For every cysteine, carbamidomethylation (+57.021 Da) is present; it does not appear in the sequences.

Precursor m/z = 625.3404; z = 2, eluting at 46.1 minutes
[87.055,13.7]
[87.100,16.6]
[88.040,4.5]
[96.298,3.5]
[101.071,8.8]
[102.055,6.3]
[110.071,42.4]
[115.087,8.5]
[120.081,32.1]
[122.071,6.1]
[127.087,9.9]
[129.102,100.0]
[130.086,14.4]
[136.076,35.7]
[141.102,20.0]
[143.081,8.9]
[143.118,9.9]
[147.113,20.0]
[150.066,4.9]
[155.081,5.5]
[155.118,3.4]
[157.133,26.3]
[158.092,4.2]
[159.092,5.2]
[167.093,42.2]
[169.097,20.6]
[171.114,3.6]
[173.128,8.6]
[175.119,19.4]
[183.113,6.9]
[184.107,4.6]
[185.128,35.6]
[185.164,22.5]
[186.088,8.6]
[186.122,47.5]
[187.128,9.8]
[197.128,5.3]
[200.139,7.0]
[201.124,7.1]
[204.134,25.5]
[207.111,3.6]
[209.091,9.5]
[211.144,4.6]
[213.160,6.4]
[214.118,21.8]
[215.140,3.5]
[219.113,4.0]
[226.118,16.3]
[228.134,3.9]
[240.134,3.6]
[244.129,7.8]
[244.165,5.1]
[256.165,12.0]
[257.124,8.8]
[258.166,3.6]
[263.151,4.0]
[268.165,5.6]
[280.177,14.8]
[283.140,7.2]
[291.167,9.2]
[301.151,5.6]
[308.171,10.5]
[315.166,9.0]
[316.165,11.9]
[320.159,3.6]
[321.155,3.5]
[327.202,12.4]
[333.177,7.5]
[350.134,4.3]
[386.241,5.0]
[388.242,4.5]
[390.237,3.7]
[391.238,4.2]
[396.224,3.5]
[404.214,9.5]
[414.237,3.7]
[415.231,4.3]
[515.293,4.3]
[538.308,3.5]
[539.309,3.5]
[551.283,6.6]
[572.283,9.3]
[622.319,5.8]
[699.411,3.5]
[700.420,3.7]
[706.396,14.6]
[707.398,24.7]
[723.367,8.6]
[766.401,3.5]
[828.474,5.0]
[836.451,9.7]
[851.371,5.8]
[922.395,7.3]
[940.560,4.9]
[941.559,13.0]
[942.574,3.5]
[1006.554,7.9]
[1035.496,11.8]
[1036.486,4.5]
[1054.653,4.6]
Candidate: DKGLLTAFAEGK, 0.99
Mods: none
Formula: C56H92N14O18
Monoisotopic mass: 1248.6714 Da
Precursor mass error: -4.1 ppm
Share of listed intensity explained: 33%
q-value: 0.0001
Protein's organism: Escherichia coli
Precursor neutral mass: 1248.666 Da
Fragment assignments: a1 at 88.04 | imm. E at 102.06 | imm. F at 120.08 | y1-H2O at 129.10 | y1-NH3 at 130.09 | y1 at 147.11 | y2-H2O at 186.12 | y2 at 204.13 | b2-H2O at 226.12 | b2 at 244.13 | b3-H2O at 283.14 | b3 at 301.15 | y3-H2O at 315.17 | y3 at 333.18 | a4 at 386.24 | b4-H2O at 396.22 | y4 at 404.21 | b4 at 414.24 | y5 at 551.28 | y6 at 622.32 | y7 at 723.37 | y8 at 836.45 | y10 at 1006.55

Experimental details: Material from Escherichia coli was analysed. Digestion enzyme: trypsin. Acquired on Q Exactive with HCD.